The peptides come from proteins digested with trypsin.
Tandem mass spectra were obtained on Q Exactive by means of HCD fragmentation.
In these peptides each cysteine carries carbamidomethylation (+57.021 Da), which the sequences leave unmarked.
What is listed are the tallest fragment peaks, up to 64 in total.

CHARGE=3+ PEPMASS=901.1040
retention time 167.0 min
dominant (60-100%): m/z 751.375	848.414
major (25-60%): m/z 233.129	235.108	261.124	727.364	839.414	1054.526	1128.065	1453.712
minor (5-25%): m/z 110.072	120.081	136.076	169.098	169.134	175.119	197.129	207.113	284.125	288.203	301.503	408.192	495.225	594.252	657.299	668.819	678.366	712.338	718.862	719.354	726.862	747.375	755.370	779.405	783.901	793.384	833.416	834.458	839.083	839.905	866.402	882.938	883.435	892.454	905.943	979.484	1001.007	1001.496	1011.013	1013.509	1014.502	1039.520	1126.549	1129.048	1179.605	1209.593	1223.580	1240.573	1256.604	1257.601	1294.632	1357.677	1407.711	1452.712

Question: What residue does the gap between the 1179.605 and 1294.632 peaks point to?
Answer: The residue mass of aspartate (D) is 115.027, which matches the gap of 115.027.

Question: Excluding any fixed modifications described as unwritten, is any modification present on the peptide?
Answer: Nope.

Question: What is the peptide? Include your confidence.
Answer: ADPYFSPIHEHLDSLLDPSSFTGR (98%)

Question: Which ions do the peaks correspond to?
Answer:
y1: 175.119
y7: 751.375
y8: 866.402
y9: 979.484
y11: 1179.605
y12: 1294.632
y13: 1407.711
y16++: 905.943
y18++: 1011.013
y19++: 1054.526
y20++: 1128.065
y21++: 1209.593
y22+++: 839.083
b3: 284.125
b5: 594.252
PYF internal: 408.192
PYFS internal: 495.225
imm. H: 110.072
imm. F: 120.081
imm. Y: 136.076
y22+++ isotope: 839.414